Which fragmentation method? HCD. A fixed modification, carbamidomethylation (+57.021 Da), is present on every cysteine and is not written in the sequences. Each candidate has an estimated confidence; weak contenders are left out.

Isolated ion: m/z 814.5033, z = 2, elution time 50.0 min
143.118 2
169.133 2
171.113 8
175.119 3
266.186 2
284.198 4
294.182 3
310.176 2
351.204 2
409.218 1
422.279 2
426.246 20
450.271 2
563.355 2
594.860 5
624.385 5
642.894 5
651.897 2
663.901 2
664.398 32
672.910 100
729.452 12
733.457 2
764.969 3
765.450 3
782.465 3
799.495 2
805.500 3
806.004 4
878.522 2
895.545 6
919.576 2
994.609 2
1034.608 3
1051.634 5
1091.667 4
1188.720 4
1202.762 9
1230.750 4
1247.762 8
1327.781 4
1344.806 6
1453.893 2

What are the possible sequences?
VALPPVGVLSLRPPGR
P(correct): 99%

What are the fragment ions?
143.118 [a2], 171.113 [b2], 175.119 [y1], 266.186 [b3-H2O], 284.198 [b3], 294.182 [int(PPV)], 351.204 [int(PPVG)], 409.218 [y4-NH3], 426.246 [y4], 450.271 [int(PPVGV)], 563.355 [int(PPVGVL)], 624.385 [y12²⁺], 663.901 [y13-H2O²⁺], 664.398 [y13-NH3²⁺], 672.910 [y13²⁺], 729.452 [y14²⁺], 733.457 [b8], 764.969 [y15²⁺], 782.465 [y7], 805.500 [precursor-H2O²⁺], 806.004 [precursor-H2O²⁺ M+1], 878.522 [y8-NH3], 895.545 [y8], 994.609 [y9], 1034.608 [y10-NH3], 1051.634 [y10], 1202.762 [b12], 1247.762 [y12], 1327.781 [y13-NH3], 1344.806 [y13], 1453.893 [b15]

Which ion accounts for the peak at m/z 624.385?
Ion: y12²⁺. m/z: 624.385. Corresponds to the last 12 residues (PVGVLSLRPPGR), charge 2+.

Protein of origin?
Tuberoinfundibular peptide of 39 residues (PTH2, Q96A98), residues 34 to 49.

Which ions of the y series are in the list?
y1, y4, y7, y8, y9, y10, y12, y13, y14 and y15.

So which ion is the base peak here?
The identity of the m/z 672.910 peak is y13²⁺: the last 13 residues (PPVGVLSLRPPGR), charge 2+.